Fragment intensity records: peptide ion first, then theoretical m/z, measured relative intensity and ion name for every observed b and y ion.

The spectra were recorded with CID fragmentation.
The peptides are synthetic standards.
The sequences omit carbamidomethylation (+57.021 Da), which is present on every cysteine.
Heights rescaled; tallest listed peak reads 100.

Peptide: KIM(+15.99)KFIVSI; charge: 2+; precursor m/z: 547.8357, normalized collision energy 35
219.13		67 (y2)
242.19		4 (b2)
259.16		1 (b4++)
318.20		10 (y3)
353.73		1 (y6++)
389.22		39 (b3)
389.24		39 (b6++)
431.29		6 (y4)
438.77		62 (b7++)
482.29		54 (b8++)
483.79		16 (y8++)
517.32		16 (b4)
578.35		4 (y5)
664.39		12 (b5)
706.45		11 (y6)
777.47		43 (b6)
853.49		28 (y7)
876.54		100 (b7)
963.57		6 (b8)
966.57		31 (y8)

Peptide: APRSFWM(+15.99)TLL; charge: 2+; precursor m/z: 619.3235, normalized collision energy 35
169.10		1 (b2)
245.19		3 (y2)
280.15		1 (b5++)
325.20		5 (b3)
346.23		2 (y3)
373.19		1 (b6++)
412.23		1 (b4)
446.71		3 (b7++)
493.27		2 (y4)
497.23		16 (b8++)
535.28		1 (y8++)
553.78		100 (b9++)
559.30		3 (b5)
583.80		1 (y9++)
679.35		1 (y5)
745.38		5 (b6)
826.42		1 (y6)
892.41		10 (b7)
913.45		1 (y7)
993.46		10 (b8)
1069.55		1 (y8)
1106.55		2 (b9)
1166.60		1 (y9)

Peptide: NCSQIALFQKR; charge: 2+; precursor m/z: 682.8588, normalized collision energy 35
275.08		5 (b2)
303.21		3 (y2)
346.22		1 (y5++)
362.11		2 (b3)
431.27		12 (y3)
438.28		3 (y7++)
490.17		6 (b4)
502.31		2 (y8++)
545.82		12 (y9++)
578.34		21 (y4)
603.26		9 (b5)
625.84		13 (y10++)
674.29		100 (b6)
691.42		14 (y5)
762.46		34 (y6)
787.38		4 (b7)
875.55		15 (y7)
934.45		2 (b8)
1003.60		7 (y8)
1062.50		2 (b9)
1090.64		16 (y9)
1190.60		5 (b10)

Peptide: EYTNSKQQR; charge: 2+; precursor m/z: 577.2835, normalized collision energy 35
175.12		18 (y1)
280.17		1 (y4++)
293.11		2 (b2)
303.18		4 (y2)
362.17		1 (b6++)
394.16		2 (b3)
490.23		33 (b8++)
512.76		9 (y8++)
559.33		100 (y4)
646.36		5 (y5)
723.33		4 (b6)
760.41		2 (y6)
851.39		31 (b7)
861.45		3 (y7)
979.45		14 (b8)
1024.52		8 (y8)

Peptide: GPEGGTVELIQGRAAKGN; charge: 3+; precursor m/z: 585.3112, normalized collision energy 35
190.08		1 (y2)
195.11		1 (y4++)
284.12		9 (b3)
308.68		1 (y6++)
318.18		1 (y3)
337.19		2 (y7++)
341.15		2 (b4)
389.21		1 (y4)
398.17		2 (b5)
401.22		5 (y8++)
457.76		8 (y9++)
460.25		1 (y5)
499.21		2 (b6)
514.30		8 (y10++)
578.83		12 (y11++)
598.28		1 (b7)
616.35		1 (y6)
628.36		16 (y12++)
647.84		1 (b13++)
673.37		2 (y7)
678.88		11 (y13++)
683.36		1 (b14++)
707.39		34 (y14++)
718.88		3 (b15++)
727.33		31 (b8)
735.90		100 (y15++)
782.93		8 (b16++)
800.43		52 (y16++)
801.43		9 (y8)
811.44		3 (b17++)
840.41		1 (b9)
914.52		1 (y9)
953.49		1 (b10)
1027.60		1 (y10)
1081.55		1 (b11)
1138.57		1 (b12)
1156.64		1 (y11)
1294.68		1 (b13)

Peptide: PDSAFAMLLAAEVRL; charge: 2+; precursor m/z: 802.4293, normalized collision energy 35
288.20		15 (y2)
300.12		7 (b3)
371.16		15 (b4)
387.27		21 (y3)
442.78		11 (y8++)
508.30		8 (y9++)
516.31		67 (y4)
518.22		14 (b5)
587.35		62 (y5)
589.26		23 (b6)
617.35		6 (y11++)
652.87		9 (y12++)
658.39		100 (y6)
696.39		9 (y13++)
720.30		45 (b7)
736.88		79 (b14++)
753.90		7 (y14++)
771.47		46 (y7)
833.39		32 (b8)
884.56		44 (y8)
946.47		50 (b9)
1015.60		35 (y9)
1017.51		44 (b10)
1086.63		38 (y10)
1088.54		27 (b11)
1217.59		61 (b12)
1233.70		40 (y11)
1304.74		4 (y12)
1316.66		17 (b13)
1391.77		5 (y13)
1506.80		4 (y14)

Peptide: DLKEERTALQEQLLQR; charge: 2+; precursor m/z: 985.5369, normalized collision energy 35
303.18		1 (y2)
357.21		1 (b3)
416.26		1 (y3)
472.25		1 (b8++)
486.26		1 (b4)
514.30		1 (y8++)
528.79		1 (b9++)
529.35		1 (y4)
592.82		1 (b10++)
600.34		1 (y10++)
615.30		1 (b5)
657.34		9 (b11++)
657.40		9 (y5)
678.39		10 (y11++)
721.37		1 (b12++)
742.91		24 (y12++)
771.40		2 (b6)
777.91		1 (b13++)
786.45		2 (y6)
807.43		1 (y13++)
834.45		1 (b14++)
871.48		4 (y14++)
872.45		1 (b7)
898.48		2 (b15++)
914.51		4 (y7)
928.02		100 (y15++)
943.48		1 (b8)
1027.59		4 (y8)
1056.57		2 (b9)
1098.63		6 (y9)
1184.63		2 (b10)
1199.67		10 (y10)
1313.67		7 (b11)
1355.78		1 (y11)
1441.73		1 (b12)
1484.82		1 (y12)
1554.81		2 (b13)
1613.86		1 (y13)
1667.90		1 (b14)
1741.96		1 (y14)
1795.95		3 (b15)

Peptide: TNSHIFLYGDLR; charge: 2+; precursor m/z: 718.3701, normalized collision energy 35
216.10		1 (b2)
288.20		48 (y2)
303.13		1 (b3)
403.23		2 (y3)
407.22		1 (b7++)
440.19		15 (b4)
442.24		1 (y7++)
460.25		10 (y4)
517.26		1 (b9++)
553.27		35 (b5)
567.31		16 (y9++)
574.77		1 (b10++)
610.82		19 (y10++)
623.31		25 (y5)
667.85		3 (y11++)
700.34		20 (b6)
736.40		21 (y6)
813.43		16 (b7)
883.47		100 (y7)
976.49		15 (b8)
996.55		37 (y8)
1033.51		2 (b9)
1133.61		6 (y9)
1148.54		57 (b10)
1220.64		5 (y10)
1261.62		2 (b11)
1334.69		1 (y11)

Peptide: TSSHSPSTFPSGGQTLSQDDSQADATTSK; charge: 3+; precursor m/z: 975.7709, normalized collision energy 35
299.14		1 (b6++)
335.19		4 (y3)
347.17		1 (y7++)
411.20		1 (y8++)
413.18		1 (b4)
436.24		5 (y4)
500.21		7 (b5)
507.28		8 (y5)
512.23		1 (y10++)
515.24		1 (b10++)
569.75		1 (y11++)
587.26		1 (b12++)
597.26		1 (b6)
622.30		10 (y6)
633.78		1 (y12++)
677.29		5 (y13++)
679.80		3 (b14++)
684.29		3 (b7)
693.34		10 (y7)
730.33		8 (b15++)
733.83		5 (y14++)
784.36		1 (y15++)
785.34		8 (b8)
786.87		14 (b16++)
821.40		12 (y8)
830.38		11 (b17++)
848.39		5 (y16++)
876.90		8 (y17++)
894.41		11 (b18++)
905.41		5 (y18++)
908.43		12 (y9)
932.41		57 (b9)
948.92		13 (y19++)
951.93		17 (b19++)
997.45		100 (y20++)
1009.44		7 (b20++)
1023.46		15 (y10)
1029.46		1 (b10)
1052.96		5 (b21++)
1070.99		13 (y21++)
1116.50		7 (b11)
1116.99		7 (b22++)
1121.51		5 (y22++)
1138.49		29 (y11)
1152.50		7 (b23++)
1165.02		1 (y23++)
1173.52		4 (b12)
1210.02		12 (b24++)
1230.54		5 (b13)
1245.54		11 (b25++)
1257.07		3 (y25++)
1266.54		10 (y12)
1296.06		10 (b26++)
1325.60		1 (y26++)
1353.58		43 (y13)
1358.60		5 (b14)
1369.11		1 (y27++)
1390.10		4 (b28++)
1412.63		1 (y28++)
1459.64		4 (b15)
1466.66		8 (y14)
1567.71		6 (y15)
1572.73		3 (b16)
1659.76		3 (b17)
1695.77		1 (y16)
1752.79		1 (y17)
1787.82		1 (b18)
1809.81		1 (y18)
1896.84		1 (y19)
1902.85		1 (b19)
1993.89		1 (y20)

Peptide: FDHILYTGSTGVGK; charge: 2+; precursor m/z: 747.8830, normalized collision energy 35
263.10		1 (b2)
303.17		2 (y7++)
303.20		2 (y3)
353.69		1 (y8++)
360.22		3 (y4)
400.16		29 (b3)
435.22		1 (y9++)
461.27		8 (y5)
474.23		1 (b8++)
513.25		30 (b4)
548.30		29 (y6)
548.31		29 (y11++)
568.27		1 (b10++)
605.33		17 (y7)
616.84		67 (y12++)
626.33		35 (b5)
646.32		4 (b12++)
674.35		8 (y13++)
674.83		8 (b13++)
706.37		30 (y8)
789.39		20 (b6)
869.44		58 (y9)
890.44		11 (b7)
947.46		3 (b8)
982.52		100 (y10)
1034.49		4 (b9)
1095.60		21 (y11)
1135.54		2 (b10)
1192.56		2 (b11)
1232.66		1 (y12)
1291.63		8 (b12)
1347.69		2 (y13)
1348.65		3 (b13)

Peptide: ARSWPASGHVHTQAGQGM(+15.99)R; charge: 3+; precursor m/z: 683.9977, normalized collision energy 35
228.15		3 (b2)
251.13		1 (b4++)
254.12		2 (y4++)
315.18		7 (b3)
318.15		1 (y6++)
322.15		1 (y2)
335.18		2 (b6++)
378.69		1 (b7++)
379.18		9 (y3)
382.18		1 (y7++)
432.70		3 (y8++)
475.73		92 (b9++)
501.23		64 (y9++)
501.26		64 (b4)
507.23		4 (y4)
525.27		62 (b10++)
550.77		13 (y10++)
564.26		39 (y5)
593.80		100 (b11++)
619.30		19 (y11++)
635.29		76 (y6)
644.32		33 (b12++)
647.81		13 (y12++)
669.35		30 (b6)
691.32		3 (y13++)
708.35		42 (b13++)
726.84		6 (y14++)
743.87		57 (b14++)
756.38		9 (b7)
763.35		41 (y7)
772.38		10 (b15++)
775.37		26 (y15++)
813.40		18 (b8)
836.41		16 (b16++)
864.40		64 (y8)
911.92		24 (y17++)
938.44		32 (b18++)
950.46		35 (b9)
1001.46		48 (y9)
1049.53		75 (b10)
1100.53		5 (y10)
1186.59		1 (b11)
1237.59		1 (y11)
1287.63		1 (b12)
1415.69		1 (b13)

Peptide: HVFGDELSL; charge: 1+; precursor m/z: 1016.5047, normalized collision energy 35
332.22		1 (y3)
384.20		5 (b3)
441.22		2 (b4)
461.26		1 (y4)
556.25		27 (b5)
576.29		1 (y5)
633.31		2 (y6)
685.29		34 (b6)
780.38		56 (y7)
798.38		100 (b7)
879.45		6 (y8)
885.41		65 (b8)